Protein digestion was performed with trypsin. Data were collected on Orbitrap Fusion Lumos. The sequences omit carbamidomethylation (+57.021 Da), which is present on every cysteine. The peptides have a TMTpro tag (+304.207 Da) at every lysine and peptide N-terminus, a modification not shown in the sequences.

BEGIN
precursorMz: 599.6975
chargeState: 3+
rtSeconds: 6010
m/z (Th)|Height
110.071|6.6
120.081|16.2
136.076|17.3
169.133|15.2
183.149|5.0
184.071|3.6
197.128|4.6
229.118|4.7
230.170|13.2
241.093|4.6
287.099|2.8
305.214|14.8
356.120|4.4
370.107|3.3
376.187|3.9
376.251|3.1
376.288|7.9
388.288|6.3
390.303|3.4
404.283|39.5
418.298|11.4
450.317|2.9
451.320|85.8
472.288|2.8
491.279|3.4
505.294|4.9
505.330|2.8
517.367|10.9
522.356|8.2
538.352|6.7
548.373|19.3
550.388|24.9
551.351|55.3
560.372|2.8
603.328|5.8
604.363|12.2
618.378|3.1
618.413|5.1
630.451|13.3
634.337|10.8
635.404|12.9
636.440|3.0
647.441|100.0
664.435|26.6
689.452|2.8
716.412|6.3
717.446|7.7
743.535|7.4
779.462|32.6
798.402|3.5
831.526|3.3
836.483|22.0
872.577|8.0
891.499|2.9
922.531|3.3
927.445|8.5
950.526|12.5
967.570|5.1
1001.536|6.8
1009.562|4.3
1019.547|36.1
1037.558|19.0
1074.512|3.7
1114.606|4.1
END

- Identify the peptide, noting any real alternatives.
  VFLN[+0.9840]GNSLPVK
Estimated confidence: very high

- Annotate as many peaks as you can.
  y3 647.441 | y1 451.320 | b2 551.351 | b1 404.283 | b7-H2O 1019.547 | b4 779.462 | b3 664.435 | y2 550.388 | b5 836.483 | b7 1037.558 | imm F 120.081 | int PV-CO 169.133 | whole tag 305.214 | b6 950.526 | a1 376.288 | int LN[+0.9840] 229.118 | int PV 197.128 | a7 1009.562 | int FLN[+0.9840] 376.187 | a6 922.531 | a3 636.440 | int N[+0.9840]GN 287.099

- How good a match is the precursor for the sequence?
  theoretical_mz=599.6970; error=+0.8 ppm.